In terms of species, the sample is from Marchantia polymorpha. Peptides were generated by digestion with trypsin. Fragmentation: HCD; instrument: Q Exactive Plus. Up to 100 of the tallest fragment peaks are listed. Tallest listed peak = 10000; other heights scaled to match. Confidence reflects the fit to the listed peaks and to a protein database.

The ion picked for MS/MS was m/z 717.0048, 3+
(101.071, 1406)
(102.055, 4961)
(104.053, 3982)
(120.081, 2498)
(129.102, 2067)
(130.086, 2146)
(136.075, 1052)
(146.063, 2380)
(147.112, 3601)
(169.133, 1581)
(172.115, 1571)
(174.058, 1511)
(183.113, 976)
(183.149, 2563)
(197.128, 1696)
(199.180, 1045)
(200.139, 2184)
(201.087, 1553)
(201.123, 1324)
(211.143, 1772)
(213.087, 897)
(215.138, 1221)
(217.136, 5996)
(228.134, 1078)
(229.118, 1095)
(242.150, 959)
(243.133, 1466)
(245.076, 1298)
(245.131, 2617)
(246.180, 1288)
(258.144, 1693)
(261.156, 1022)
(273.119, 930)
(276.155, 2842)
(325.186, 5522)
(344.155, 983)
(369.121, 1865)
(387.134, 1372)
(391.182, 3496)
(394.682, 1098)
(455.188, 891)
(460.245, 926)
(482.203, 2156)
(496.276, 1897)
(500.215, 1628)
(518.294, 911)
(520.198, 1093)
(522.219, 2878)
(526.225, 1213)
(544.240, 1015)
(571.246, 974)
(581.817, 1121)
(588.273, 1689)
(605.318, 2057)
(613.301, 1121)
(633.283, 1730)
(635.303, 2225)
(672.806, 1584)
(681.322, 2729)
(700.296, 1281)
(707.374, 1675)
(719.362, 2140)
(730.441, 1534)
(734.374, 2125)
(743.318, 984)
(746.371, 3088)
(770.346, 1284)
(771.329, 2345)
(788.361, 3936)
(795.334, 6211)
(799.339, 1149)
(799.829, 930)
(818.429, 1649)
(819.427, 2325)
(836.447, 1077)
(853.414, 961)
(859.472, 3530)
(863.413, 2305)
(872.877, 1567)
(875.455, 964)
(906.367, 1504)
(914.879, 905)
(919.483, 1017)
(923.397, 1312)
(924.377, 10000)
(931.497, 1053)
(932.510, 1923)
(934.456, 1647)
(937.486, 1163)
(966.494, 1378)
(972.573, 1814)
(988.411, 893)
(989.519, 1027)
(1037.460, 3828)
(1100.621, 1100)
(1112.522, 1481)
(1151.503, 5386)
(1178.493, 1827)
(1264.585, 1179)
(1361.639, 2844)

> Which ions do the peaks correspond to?
102.055: Imm-E; 104.053: Imm-M; 129.102: y(1)-18; 130.086: y(1)-17; 147.112: y(1); 183.113: internal-LS-18; 183.149: internal-PL-28; 200.139: internal-LN-28; 201.087: internal-AE; 201.123: internal-LS; 211.143: internal-PL; 215.138: internal-IE-28; 217.136: a(2); 228.134: internal-LN; 243.133: internal-IE; 245.076: internal-DE; 245.131: b(2); 258.144: y(2)-18; 273.119: internal-SAN; 276.155: y(2); 325.186: internal-PLN; 344.155: internal-SANA; 391.182: y(3); 500.215: b(5)-17; 522.219: y(4); 588.273: b(6); 635.303: y(5); 672.806: y(11)-17^2+; 681.322: y(11)^2+; 700.296: b(7)-17; 770.346: b(8)-18; 771.329: b(8)-17; 788.361: b(8); 795.334: y(6); 906.367: y(7)-18; 924.377: y(7); 1037.460: y(8); 1151.503: y(9); 1264.585: y(10); 1361.639: y(11)

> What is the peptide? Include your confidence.
MLSANAEAPLNIEC(+57.02)LMDEK [99%]

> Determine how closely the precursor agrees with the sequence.
theoretical_mz=717.0040; error=+1.1 ppm.

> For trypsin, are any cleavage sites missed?
None were missed.

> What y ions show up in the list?
y1, y2, y3, y4, y5, y6, y7, y8, y9, y10 and y11.

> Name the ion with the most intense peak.
mz=924.377; ion=y(7); description=the last 7 residues (ECLMDEK), charge 1+